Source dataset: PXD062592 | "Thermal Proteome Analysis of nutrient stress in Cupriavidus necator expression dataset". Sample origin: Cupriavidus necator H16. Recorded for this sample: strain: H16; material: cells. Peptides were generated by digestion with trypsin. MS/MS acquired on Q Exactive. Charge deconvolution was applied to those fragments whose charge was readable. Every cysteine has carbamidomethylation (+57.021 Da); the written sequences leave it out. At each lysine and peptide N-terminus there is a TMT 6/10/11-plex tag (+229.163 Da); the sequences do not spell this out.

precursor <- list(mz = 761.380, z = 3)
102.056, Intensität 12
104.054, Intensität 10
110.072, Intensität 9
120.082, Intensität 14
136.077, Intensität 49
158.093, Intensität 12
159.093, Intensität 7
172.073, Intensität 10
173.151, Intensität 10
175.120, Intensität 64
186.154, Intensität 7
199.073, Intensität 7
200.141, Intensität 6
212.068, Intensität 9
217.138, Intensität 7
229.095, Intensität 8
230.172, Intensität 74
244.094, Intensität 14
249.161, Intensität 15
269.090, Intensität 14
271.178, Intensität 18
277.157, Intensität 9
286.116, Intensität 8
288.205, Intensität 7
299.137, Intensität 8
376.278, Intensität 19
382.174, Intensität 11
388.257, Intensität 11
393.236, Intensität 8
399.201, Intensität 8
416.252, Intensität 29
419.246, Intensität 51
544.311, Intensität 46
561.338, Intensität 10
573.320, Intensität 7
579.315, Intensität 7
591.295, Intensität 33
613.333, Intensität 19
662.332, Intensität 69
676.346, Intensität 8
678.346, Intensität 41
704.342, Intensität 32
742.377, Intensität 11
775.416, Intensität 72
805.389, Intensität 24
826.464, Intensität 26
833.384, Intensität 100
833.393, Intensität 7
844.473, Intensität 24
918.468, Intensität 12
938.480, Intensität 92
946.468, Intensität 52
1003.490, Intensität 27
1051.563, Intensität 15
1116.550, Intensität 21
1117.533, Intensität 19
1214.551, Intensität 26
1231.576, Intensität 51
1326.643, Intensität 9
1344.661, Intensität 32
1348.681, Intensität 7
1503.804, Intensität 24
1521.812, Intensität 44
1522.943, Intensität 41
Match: WQCELGNNLYIAGDMLR (very strong)
Modified residues: only the fixed ones | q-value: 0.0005 | Protein's organism: Cupriavidus necator | Precursor neutral mass: 2281.118 Da | Order not fixed by the main ion series: G13-D14
Peaks accounted for: 102.056 is immonium E, 104.054 is immonium M, 136.077 is immonium Y, 158.093 is y1-NH3, 159.093 is immonium W, 172.073 is int GN, 175.120 is y1, 229.095 is int NN, 230.172 is tag ion, 244.094 is int AGD, 249.161 is int LY-CO, 271.178 is y2-NH3, 277.157 is int LY, 286.116 is int GNN, 288.205 is y2, 388.257 is a1, 399.201 is int LGNN, 416.252 is b1, 419.246 is y3, 544.311 is b2, 591.295 is y5, 662.332 is y6, 676.346 is a3, 704.342 is b3, 775.416 is y7, 805.389 is a4, 833.384 is b4, 918.468 is a5, 938.480 is y8, 946.468 is b5, 1003.490 is b6, 1051.563 is y9, 1117.533 is b7, 1214.551 is b8-NH3, 1231.576 is b8, 1326.643 is b9-H2O, 1344.661 is b9